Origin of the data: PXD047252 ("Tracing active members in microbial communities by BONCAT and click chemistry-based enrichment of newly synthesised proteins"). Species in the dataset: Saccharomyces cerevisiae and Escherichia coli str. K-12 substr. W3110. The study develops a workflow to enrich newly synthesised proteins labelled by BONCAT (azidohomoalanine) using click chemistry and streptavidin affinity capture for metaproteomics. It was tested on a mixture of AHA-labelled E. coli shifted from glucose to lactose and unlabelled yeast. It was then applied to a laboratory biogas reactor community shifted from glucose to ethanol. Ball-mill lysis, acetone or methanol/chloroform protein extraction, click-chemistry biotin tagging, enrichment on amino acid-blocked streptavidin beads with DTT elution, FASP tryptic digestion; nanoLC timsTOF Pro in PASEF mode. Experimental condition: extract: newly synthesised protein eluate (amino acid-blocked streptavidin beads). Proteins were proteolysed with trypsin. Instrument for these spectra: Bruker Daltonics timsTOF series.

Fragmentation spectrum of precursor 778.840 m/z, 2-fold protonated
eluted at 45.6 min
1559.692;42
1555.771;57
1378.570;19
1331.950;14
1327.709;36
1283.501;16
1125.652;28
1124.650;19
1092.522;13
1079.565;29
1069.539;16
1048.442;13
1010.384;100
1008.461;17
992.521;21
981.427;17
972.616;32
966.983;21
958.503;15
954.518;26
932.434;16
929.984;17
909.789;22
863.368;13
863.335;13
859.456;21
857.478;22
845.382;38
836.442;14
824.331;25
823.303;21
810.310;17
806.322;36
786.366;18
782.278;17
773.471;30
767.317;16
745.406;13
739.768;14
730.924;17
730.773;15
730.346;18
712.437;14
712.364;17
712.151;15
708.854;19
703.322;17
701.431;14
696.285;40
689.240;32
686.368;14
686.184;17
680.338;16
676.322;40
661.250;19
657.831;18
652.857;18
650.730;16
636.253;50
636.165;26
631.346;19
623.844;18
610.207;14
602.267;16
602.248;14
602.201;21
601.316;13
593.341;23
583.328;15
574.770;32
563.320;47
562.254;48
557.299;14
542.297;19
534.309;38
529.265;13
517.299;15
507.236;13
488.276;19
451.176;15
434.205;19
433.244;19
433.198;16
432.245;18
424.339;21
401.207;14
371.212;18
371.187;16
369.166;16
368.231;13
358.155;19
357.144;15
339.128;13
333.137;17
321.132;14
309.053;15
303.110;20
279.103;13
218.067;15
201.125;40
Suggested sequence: DYIDESTGELIC[+57.0215]AA (0.60); anything else (0.40)
What each peak is:
b9: 1010.384
b5: 636.253
y6: 676.322
b7-H2O: 806.322
b7: 824.331
y3-H2O: 303.110
b12-H2O: 1378.570
y4: 434.205
b2: 279.103
b8-H2O: 863.335